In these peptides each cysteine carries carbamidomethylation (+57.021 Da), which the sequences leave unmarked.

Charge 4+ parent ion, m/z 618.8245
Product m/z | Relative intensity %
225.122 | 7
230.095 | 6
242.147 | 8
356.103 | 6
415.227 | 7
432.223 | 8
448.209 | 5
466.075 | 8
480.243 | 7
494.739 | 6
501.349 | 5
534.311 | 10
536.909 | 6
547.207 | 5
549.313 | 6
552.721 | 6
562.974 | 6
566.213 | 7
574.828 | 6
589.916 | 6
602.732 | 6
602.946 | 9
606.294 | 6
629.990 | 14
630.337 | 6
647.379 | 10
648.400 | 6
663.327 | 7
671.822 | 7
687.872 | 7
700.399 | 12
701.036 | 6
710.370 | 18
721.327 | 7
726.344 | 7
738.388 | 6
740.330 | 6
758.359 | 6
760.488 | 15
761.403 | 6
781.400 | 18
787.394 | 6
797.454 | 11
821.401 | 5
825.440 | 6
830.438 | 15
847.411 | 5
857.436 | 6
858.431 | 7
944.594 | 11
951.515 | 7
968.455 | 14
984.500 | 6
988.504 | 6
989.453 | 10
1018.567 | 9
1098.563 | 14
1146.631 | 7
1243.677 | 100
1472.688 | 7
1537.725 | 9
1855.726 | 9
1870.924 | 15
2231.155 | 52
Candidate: LQMVLHTAGFMPGAEELIHHLK (90%)
Intensity explained: 46%
Backbone bonds with an ion: 10 of 21
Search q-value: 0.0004
Protein: Pseudouridine-5'-phosphatase (Pudp, Q9D5U5)
Measured neutral mass: 2471.269 Da
Residues whose order the peaks leave open: L1-Q2, M3-L5, H6-T7, A8-G9, G13-A14, H19-K22
Labelled peaks: b2-NH3+ = 225.122; b2+ = 242.147; y11+++ = 415.227; y4+ = 534.311; y17+++ = 629.990; y12++ = 687.872; y6+ = 760.488; y13++ = 761.403; y14-NH3++ = 781.400; y15++ = 825.440; b9+ = 951.515; y8+ = 1018.567; b10+ = 1098.563; y10+ = 1146.631; y11+ = 1243.677; y17-NH3+ = 1870.924; y20+ = 2231.155

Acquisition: The sample was taken from Mus musculus. The study asks how loss of the transmembrane protein TMEM232 causes immotile, malformed sperm and male infertility in mice. Sperm from caudal epididymides of three Tmem232 knockout and three wild-type adult mice were compared by TMT-labelled quantitative proteomics. Conditions of this sample: material: sperm from caudal epididymis; time: 8 weeks old; multiplexed genotypes: Tmem232 knockout and wild type. Protease: trypsin. Measured on timsTOF Pro. Processing: isotope clusters collapsed and converted to charge 1; other peaks left as measured.